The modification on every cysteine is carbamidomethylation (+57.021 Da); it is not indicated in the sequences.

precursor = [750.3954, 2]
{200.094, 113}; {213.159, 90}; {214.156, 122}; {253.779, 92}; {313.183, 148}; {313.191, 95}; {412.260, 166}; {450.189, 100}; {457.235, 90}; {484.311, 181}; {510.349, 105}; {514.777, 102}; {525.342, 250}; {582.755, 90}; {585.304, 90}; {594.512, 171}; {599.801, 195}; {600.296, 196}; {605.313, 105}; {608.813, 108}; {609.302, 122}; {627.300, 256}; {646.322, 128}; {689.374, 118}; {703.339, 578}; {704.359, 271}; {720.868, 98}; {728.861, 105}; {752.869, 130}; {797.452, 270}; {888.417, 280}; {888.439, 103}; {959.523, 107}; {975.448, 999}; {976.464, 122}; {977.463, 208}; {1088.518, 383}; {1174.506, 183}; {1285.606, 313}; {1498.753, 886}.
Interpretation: VIAQLSGQGGDALDR (prob. 90%)
Formula: C62H106N20O23
Precursor mass error: +1.5 ppm
Backbone bonds with an ion: 6 of 14
Organism: Brucella abortus
Precursor neutral mass: 1498.776 Da
Order not fixed by the main ion series: V1-I2, A3-Q4, G7-Q8, G10-R15
Matched peaks: {"y10": 975.448, "y7": 703.339, "y11": 1088.518, "y9": 888.417, "b8": 797.452, "b5": 525.342, "y12-NH3++": 600.296, "y12-H2O++": 599.801, "b4": 412.260, "y6": 646.322, "b2": 213.159, "y4-NH3": 457.235}

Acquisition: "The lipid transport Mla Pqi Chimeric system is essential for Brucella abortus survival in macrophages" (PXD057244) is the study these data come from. The sample under study is from Brucella abortus. The sample: material: cell lysate; extract: Strep-tag affinity pull-down of MpcA (MagStrep XT beads). Enzyme: trypsin. The peptides were measured on timsTOF Pro.